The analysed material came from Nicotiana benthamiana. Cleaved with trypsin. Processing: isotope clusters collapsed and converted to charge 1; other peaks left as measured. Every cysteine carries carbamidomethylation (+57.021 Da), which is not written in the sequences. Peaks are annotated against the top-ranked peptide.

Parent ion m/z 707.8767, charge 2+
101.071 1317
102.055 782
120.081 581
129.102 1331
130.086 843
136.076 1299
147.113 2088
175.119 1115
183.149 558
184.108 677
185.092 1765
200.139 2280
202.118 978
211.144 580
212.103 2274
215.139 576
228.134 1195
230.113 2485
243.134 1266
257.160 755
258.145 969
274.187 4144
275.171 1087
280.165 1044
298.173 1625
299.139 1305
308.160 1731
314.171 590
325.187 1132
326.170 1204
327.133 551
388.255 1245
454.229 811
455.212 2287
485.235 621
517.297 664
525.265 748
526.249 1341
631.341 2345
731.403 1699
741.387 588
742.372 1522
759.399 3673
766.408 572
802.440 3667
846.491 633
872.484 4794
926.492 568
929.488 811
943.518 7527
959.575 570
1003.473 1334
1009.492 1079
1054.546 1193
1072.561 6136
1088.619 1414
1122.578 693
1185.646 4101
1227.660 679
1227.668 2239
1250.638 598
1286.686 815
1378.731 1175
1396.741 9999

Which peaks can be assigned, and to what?
y1 147.113
y2 275.171
y3 388.255
y4 517.297
y5 631.341
y6 759.399
y7 872.484
y8 943.518
y9 1072.561
y10 1185.646
y11 1286.686
b2 230.113
y1-H2O 129.102
y1-NH3 130.086
y2-H2O 257.160
y2-NH3 258.145
y6-H2O 741.387
y6-NH3 742.372
y8-NH3 926.492
y9-H2O 1054.546
b2-H2O 212.103
b3-H2O 325.187
b3-NH3 326.170
b4-H2O 454.229
b4-NH3 455.212
b5-H2O 525.265
b5-NH3 526.249
b7-H2O 766.408
b9-H2O 1009.492
b10-H2O 1122.578
b11-H2O 1250.638
a1 101.071
a2 202.118
int TI 215.139
int IE 243.134
int IEA 314.171
int LQNE 485.235
imm. E 102.055

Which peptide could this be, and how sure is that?
- QTIEALQNELQK (0.90)

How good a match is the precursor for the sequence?
The mass error is -5.3 ppm, as the calculated m/z is 707.8805.

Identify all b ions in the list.
b2.